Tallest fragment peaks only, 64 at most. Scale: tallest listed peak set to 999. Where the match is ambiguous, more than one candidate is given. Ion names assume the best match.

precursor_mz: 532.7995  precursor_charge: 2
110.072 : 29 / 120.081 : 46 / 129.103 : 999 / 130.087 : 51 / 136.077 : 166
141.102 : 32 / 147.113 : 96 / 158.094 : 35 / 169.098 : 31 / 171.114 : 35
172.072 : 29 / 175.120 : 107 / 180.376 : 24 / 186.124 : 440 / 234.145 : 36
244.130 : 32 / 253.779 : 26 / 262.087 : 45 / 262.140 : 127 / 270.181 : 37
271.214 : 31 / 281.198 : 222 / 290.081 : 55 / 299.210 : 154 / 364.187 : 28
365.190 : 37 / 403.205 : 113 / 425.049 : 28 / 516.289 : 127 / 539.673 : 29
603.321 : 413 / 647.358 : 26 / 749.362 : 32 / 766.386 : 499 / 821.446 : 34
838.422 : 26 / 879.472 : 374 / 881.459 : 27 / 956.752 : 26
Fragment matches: 175.120: y1 | 403.205: y4 | 516.289: y5 | 603.321: y6 | 766.386: y7 | 879.472: y8 | 186.124: b2 | 299.210: b3 | 158.094: y1-NH3 | 749.362: y7-NH3 | 169.098: b2-NH3 | 281.198: b3-H2O | 271.214: a3 | 171.114: int(LG) | 172.072: int(GN) | 364.187: int(LYS) | 136.077: Y immonium
Likeliest peptide: GKLYSLGNGR
Confidence: 90%
Modified residues: none
Molecular formula: C46H77N15O14
Matched intensity: 60%
Bond coverage: 6 of 9
Source protein: 2',3'-cyclic-nucleotide 3'-phosphodiesterase (CNP, P09543)
Protein's organism: Homo sapiens
Precursor neutral mass: 1063.584 Da
Order taken from the database: G1-K2, G7-G9

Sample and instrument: Sample organism: Homo sapiens. The sample: run type: fraction series; material: kidney cortex biopsy, pooled; fraction: gel slice 15. Digestion enzyme: trypsin. Mass spectrometer: Q Exactive HF.